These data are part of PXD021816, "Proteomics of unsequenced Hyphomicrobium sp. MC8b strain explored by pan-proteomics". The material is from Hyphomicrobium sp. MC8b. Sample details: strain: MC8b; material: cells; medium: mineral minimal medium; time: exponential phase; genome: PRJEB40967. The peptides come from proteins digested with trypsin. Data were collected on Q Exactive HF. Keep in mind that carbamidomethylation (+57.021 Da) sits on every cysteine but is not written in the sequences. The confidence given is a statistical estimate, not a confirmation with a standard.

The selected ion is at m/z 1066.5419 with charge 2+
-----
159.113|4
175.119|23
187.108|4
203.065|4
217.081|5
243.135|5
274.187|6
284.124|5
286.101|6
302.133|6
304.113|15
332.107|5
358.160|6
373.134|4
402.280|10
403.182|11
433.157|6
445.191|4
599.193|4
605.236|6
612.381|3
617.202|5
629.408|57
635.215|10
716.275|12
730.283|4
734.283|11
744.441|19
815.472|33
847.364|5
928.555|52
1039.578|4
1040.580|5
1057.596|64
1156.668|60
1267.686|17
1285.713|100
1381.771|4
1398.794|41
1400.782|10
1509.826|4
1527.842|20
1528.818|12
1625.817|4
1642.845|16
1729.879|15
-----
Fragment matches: none
Best match: unknown
Measured neutral mass: 2131.069 Da